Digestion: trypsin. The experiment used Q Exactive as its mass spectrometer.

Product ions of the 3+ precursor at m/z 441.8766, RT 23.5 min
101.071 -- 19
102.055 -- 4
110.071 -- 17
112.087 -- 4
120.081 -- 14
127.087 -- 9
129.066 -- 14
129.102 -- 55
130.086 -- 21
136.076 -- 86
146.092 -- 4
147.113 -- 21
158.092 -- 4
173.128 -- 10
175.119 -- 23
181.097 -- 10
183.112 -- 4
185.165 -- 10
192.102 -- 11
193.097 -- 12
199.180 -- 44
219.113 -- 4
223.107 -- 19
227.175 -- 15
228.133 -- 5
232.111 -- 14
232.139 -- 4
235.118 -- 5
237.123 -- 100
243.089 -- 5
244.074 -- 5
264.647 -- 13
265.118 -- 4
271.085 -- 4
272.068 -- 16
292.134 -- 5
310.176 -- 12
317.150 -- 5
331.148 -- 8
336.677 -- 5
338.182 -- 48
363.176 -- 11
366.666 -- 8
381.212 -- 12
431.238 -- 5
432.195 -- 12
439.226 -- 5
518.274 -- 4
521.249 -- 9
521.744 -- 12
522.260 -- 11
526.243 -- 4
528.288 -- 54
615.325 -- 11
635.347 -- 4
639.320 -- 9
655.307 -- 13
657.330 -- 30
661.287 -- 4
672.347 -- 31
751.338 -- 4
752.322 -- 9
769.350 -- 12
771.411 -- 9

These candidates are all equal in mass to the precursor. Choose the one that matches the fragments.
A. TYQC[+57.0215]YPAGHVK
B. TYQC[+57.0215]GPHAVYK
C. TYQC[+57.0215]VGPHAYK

C. The b and y ion matches total 3 for A, 4 for B and 9 for C.

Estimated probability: 99%
Peak labels: a2 (237.123) | imm(Y) (136.076) | y1-H2O (129.102) | y6 (672.347) | y1-NH3 (130.086) | y1 (147.113) | imm(Q) (101.071) | imm(H) (110.071) | y9-NH3++ (521.744) | y3 (381.212) | y2 (310.176) | GPHA internal (363.176) | y5 (615.325) | y7 (771.411) | y6++ (336.677) | y4 (518.274) | b2 (265.118)